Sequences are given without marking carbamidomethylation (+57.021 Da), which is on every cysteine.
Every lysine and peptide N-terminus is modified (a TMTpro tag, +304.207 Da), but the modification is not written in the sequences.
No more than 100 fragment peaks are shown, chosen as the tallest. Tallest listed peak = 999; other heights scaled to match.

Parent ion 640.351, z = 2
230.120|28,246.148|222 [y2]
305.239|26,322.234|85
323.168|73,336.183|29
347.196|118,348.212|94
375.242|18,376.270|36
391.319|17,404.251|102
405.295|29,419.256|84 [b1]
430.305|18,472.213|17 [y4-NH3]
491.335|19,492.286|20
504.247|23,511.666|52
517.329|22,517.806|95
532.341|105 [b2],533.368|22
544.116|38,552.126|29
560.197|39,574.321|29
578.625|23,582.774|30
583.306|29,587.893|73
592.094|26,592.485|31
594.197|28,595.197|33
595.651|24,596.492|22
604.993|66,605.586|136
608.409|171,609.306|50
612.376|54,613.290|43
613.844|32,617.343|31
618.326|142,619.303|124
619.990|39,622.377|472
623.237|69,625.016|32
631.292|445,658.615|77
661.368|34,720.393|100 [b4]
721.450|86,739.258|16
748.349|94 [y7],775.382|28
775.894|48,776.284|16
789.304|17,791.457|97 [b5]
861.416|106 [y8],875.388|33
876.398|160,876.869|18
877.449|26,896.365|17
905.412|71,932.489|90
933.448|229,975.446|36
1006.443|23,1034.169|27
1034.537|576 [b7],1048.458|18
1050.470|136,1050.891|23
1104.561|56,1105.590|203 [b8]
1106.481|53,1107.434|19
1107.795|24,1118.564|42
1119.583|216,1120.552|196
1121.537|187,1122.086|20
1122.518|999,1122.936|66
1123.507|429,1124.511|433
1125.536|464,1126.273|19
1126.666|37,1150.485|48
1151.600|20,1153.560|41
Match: NLSTANEAR
Confidence in the match: 99%
Elemental formula: C46[13C]7H91N15[15N]2O19 | Calculated mass: 1278.6853 Da | Backbone bonds with an ion: 6 of 8 | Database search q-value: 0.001 | Source protein: Uncharacterized protein (KY5_7891, A0A291QMH8) | Location: 185-193 | Taxon: Streptomyces formicae | Observed mass: 1278.687 Da

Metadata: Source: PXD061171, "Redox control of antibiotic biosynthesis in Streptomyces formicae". Sample source (organism): Streptomyces formicae. Sample conditions: material: whole-cell biomass; medium: SFM agar; time: 5 days growth. Protein digestion was performed with trypsin. Instrument: Orbitrap Eclipse, CID.